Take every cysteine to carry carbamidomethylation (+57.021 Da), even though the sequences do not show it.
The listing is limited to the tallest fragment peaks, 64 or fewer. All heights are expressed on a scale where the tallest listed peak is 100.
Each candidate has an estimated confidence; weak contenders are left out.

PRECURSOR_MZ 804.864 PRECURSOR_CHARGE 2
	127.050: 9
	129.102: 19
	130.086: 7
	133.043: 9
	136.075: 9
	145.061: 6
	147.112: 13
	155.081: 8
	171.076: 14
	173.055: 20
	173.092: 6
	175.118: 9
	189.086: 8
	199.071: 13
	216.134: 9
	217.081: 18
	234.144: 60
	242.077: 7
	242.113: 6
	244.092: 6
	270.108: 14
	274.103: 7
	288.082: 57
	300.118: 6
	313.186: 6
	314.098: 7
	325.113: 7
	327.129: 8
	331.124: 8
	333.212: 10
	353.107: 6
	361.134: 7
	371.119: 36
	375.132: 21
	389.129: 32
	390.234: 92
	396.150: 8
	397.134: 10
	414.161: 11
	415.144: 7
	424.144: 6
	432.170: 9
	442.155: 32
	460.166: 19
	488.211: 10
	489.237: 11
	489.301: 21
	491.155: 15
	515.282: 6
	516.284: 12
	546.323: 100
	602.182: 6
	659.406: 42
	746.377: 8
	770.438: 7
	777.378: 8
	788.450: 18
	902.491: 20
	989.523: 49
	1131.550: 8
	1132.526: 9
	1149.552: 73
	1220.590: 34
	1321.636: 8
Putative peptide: N(+0.98)GDTACSNEIGVGVSK
Match probability: 0.99
Molecular formula: C63H105N19O28S
Share of listed intensity explained: 81%
Bond coverage: 14 of 15
Organism: Homo sapiens
Observed mass: 1607.713 Da
Order taken from the database: N1-G2
Peak labels:
mz,ion
129.10,y1-H2O
130.09,y1-NH3
133.04,C(cam) immonium
145.06,a2
147.11,y1
155.08,int(TA-H2O)
173.06,b2
173.09,int(TA)
189.09,int(DT-CO)
199.07,int(DT-H2O)
216.13,y2-H2O
217.08,int(DT)
234.14,y2
244.09,int(NE)
274.10,int(GDT)
288.08,b3
313.19,int(GVGV)
331.12,int(SNE)
333.21,y3
361.13,a4
371.12,b4-H2O
389.13,b4
390.23,y4
432.17,a5
442.16,b5-H2O
460.17,b5
489.30,y5
491.16,int(CSNE)
546.32,y6
602.18,b6-H2O
659.41,y7
770.44,y8-H2O
788.45,y8
902.49,y9
989.52,y10
1131.55,y11-H2O
1132.53,y11-NH3
1149.55,y11
1220.59,y12
1321.64,y13

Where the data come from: This sample is of Homo sapiens origin. Recorded for this sample: clinical group: histologically normal; time: adult; material: gallbladder; extract: basic reversed-phase peptide fractionation; method: basic reversed-phase fractionation, LTQ Orbitrap Elite; fraction: 16. Method used for fragmentation: HCD.